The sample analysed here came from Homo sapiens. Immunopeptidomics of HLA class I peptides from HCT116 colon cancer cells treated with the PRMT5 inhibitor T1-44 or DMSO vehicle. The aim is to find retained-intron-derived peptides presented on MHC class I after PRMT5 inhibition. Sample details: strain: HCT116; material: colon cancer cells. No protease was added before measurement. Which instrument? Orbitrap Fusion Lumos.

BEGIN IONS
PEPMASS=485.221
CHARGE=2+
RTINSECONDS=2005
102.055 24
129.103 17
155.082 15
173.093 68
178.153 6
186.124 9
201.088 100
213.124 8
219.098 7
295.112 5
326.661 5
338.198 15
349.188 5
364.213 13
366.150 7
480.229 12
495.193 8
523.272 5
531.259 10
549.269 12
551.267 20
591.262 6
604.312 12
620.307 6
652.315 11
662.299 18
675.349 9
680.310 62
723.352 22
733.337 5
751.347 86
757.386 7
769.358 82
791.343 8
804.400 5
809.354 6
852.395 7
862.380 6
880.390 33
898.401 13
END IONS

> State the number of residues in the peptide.
The peptide is 9 residues long.

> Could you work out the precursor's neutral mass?
The neutral mass is 968.427 Da, from (m/z − 1.00728) × 2.

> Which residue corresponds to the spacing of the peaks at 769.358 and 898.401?
They sit 129.043 apart, and that matches glutamate (E) (residue mass 129.043).

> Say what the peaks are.
y2 +EA 219.098, y7 769.358, y8 +E 898.401, b2 +AE 201.088, b5 +GKY 549.269, b6 +M 680.310, b7 +A 751.347, b8 +E 880.390, b5-H2O 531.259, b6-H2O 662.299, b7-H2O 733.337, b8-H2O 862.380, a2 173.093, a6 652.315, a7 723.352, a8 852.395, internal GK 186.124, internal YM 295.112, internal GKY 349.188, internal YMA 366.150, internal GKYM 480.229, internal YMAE 495.193, immonium E 102.055

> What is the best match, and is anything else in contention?
AEGKYMAEA, very strong